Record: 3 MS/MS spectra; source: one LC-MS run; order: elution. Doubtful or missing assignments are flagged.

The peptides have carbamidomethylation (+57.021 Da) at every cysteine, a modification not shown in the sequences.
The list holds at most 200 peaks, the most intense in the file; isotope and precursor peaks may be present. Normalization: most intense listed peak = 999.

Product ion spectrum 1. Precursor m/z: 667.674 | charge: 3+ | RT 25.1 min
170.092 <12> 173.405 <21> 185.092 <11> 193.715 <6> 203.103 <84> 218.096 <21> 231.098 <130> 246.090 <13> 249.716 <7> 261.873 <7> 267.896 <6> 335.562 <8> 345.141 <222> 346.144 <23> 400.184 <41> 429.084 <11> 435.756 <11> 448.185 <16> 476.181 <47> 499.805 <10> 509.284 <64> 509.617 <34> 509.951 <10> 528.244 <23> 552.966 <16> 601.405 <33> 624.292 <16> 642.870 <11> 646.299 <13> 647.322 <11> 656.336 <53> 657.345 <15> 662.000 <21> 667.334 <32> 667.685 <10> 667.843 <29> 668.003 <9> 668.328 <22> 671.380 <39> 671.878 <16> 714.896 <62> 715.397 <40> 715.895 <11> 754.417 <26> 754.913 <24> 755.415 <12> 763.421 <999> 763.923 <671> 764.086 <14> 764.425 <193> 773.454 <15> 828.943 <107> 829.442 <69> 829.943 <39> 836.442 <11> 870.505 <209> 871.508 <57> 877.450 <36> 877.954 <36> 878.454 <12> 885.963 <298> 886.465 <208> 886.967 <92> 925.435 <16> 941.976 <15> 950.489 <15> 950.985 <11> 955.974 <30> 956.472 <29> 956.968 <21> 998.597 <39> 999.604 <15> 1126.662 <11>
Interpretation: TENMPSGSAQKPGDVLITR, 0.99
Share of listed intensity explained: 89%
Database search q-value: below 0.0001
Peak annotations: y15++ (763.421); y15++ isotope (763.923); y17++ (885.963); b3+ (345.141); y8+ (870.505); y17++ isotope (886.465); y15++ 2nd isotope (764.425); b2+ (231.098); y16++ (828.943); y17++ 2nd isotope (886.967); a2+ (203.103); y16++ isotope (829.442); y14++ (714.896); y8+ isotope (871.508); b4+ (476.181); int(PSGSA) (400.184); y14++ isotope (715.397); y16++ 2nd isotope (829.943); y13++ (671.380); y9+ (998.597); y17-NH3++ isotope (877.954); y17-NH3++ (877.450); y5+ (601.405); y15-H2O++ (754.417); y15-H2O++ isotope (754.913); int(PSGSAQ) (528.244); b3+ isotope (346.144); precursor-NH3+++ (662.000); int(NM-CO) (218.096); y16+++ (552.966); y13++ isotope (671.878); a4+ (448.185); y18++ (950.489); y9+ isotope (999.604); y7+ (773.454); y18-NH3++ (941.976); int(NM) (246.090); y15-H2O++ 2nd isotope (755.415); y17-NH3++ 2nd isotope (878.454); y10+ (1126.662); y8++ (435.756); int(PS) (185.092); y14++ 2nd isotope (715.895); y12++ (642.870); y18++ isotope (950.985); y9++ (499.805)

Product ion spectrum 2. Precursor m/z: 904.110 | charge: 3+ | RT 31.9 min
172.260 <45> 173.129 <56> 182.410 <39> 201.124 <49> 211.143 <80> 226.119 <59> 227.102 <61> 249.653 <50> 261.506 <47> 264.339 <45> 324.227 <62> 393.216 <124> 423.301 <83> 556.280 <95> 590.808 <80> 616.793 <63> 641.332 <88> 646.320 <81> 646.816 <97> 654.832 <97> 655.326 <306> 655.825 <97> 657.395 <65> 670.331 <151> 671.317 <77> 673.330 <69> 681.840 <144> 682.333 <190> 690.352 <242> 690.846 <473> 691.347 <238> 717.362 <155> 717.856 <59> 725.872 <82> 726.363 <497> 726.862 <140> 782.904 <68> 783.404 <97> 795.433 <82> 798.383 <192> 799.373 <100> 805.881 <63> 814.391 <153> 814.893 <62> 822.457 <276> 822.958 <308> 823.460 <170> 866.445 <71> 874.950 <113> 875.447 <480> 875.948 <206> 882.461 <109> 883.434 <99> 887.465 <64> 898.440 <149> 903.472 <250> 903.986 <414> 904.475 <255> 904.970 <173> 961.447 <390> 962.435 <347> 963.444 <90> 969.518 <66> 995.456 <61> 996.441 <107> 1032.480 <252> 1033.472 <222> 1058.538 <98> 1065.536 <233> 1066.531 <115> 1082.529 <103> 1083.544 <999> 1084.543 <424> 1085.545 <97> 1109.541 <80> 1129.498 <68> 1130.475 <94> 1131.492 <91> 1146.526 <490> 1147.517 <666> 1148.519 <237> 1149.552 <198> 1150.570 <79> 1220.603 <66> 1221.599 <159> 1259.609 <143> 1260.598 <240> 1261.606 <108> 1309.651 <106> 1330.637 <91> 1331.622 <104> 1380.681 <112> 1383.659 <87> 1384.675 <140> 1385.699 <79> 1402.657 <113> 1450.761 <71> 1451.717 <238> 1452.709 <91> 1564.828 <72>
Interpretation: not identified

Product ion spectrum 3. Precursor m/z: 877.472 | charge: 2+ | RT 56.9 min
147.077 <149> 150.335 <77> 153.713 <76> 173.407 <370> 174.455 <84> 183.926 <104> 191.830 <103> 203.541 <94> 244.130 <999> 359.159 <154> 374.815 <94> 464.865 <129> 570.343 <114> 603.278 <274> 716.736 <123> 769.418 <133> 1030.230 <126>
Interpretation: LVGLGEGLLDLAPFDPQ, 0.90
Share of listed intensity explained: 49%
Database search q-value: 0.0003
Peak annotations: y2+ (244.130); y5+ (603.278); y3+ (359.159); y1+ (147.077)

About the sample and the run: Source species: Ferrimicrobium acidiphilum DSM 19497. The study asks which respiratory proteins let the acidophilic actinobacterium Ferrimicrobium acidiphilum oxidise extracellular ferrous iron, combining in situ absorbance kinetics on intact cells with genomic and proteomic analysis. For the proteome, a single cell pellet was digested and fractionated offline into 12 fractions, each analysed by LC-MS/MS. Recorded for this sample: strain: DSM 19497; material: cells. Digestion enzyme: trypsin. MS/MS on Orbitrap Fusion, fragmentation by HCD.